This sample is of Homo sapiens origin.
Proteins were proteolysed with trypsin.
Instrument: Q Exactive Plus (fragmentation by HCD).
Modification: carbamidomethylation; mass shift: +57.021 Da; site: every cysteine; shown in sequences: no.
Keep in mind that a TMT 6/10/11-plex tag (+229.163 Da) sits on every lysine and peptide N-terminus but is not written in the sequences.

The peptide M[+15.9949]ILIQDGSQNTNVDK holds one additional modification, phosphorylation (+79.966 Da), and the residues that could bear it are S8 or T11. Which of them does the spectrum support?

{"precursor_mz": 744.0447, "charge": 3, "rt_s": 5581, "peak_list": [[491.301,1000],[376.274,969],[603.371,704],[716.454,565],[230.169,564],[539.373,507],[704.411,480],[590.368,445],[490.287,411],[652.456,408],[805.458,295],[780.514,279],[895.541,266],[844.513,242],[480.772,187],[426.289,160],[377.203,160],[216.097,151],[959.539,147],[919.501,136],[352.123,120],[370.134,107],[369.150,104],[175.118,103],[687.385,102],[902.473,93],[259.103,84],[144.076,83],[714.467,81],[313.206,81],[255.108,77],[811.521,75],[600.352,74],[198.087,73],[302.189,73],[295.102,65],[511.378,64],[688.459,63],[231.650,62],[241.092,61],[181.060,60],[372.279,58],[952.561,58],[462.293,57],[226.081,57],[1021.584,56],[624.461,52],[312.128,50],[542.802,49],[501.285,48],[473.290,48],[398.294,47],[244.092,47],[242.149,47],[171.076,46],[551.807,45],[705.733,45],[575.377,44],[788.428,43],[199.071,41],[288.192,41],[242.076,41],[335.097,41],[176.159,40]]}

On the basis of y5+ at 805.458 and y6+ at 919.501, the site that fits is S8, not T11. It is on S8, making the peptide M[+15.9949]ILIQDGS[+79.9663]QNTNVDK.

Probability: 0.99
Fragment matches:
198.087 int NT-H2O
216.097 int NT
230.169 whole tag
242.149 int IQ
244.092 int QD
376.274 y1+
377.203 b1+
426.289 b2-CH4SO+
462.293 a2+
473.290 y2-H2O+
490.287 b2+
491.301 y2+
539.373 b3-CH4SO+
575.377 a3+
590.368 y3+
603.371 b3+
652.456 b4-CH4SO+
687.385 y4-NH3+
688.459 a4+
704.411 y4+
716.454 b4+
780.514 b5-CH4SO+
788.428 y5-NH3+
805.458 y5+
844.513 b5+
895.541 b6-CH4SO+
902.473 y6-NH3+
919.501 y6+
952.561 b7-CH4SO+
959.539 b6+